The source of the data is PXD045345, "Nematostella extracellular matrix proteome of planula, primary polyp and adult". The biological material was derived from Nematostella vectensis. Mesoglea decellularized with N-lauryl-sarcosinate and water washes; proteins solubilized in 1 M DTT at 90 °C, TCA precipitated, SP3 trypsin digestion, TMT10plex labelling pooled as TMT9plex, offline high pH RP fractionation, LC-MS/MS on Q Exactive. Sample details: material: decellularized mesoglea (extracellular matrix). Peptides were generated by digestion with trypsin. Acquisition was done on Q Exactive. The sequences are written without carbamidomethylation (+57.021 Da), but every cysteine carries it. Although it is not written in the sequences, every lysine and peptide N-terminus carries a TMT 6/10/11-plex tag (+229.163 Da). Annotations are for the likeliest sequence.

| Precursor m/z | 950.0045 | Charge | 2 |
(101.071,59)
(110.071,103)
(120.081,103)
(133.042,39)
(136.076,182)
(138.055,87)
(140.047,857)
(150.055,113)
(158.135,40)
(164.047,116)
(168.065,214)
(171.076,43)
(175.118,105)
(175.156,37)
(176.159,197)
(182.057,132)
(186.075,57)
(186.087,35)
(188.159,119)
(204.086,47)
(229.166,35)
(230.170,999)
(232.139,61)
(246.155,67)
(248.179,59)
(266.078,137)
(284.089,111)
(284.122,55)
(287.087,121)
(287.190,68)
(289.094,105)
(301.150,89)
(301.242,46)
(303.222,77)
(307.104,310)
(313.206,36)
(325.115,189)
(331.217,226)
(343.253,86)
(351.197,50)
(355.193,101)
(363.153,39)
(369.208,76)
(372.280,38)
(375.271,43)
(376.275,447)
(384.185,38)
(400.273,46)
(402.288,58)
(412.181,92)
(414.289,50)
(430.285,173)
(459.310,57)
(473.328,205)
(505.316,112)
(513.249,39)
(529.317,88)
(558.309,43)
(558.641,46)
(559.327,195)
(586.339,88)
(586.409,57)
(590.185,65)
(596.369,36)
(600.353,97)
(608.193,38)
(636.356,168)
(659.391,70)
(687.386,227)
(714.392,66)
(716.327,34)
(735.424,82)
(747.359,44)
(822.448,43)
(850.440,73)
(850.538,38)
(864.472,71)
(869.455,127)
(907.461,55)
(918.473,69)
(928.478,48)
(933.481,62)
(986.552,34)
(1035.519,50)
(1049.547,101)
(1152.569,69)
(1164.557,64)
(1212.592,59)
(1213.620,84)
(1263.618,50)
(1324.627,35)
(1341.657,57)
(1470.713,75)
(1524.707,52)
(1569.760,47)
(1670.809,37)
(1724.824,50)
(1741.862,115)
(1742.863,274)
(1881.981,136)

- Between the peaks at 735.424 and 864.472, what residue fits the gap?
  Subtraction gives 129.048, which matches the residue mass of glutamate (E) (129.043).

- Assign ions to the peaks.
  376.275 (y_1), 505.316 (y_2), 636.356 (y_3), 735.424 (y_4), 864.472 (y_5), 1049.547 (y_7), 1212.592 (y_8), 331.217 (b_1), 430.285 (b_2), 559.327 (b_3), 687.386 (b_4), 850.440 (b_5), 907.461 (b_6), 1035.519 (b_7), 1164.557 (b_8), 1263.618 (b_9), 303.222 (a_1), 402.288 (a_2), 659.391 (a_4), 822.448 (a_5), 101.071 (imm Q), 136.076 (imm Y), 230.170 (cleaved tag)

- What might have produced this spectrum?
    TVEQYGQEVMEK (confidence 0.99)

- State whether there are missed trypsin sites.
  Missed sites: 0.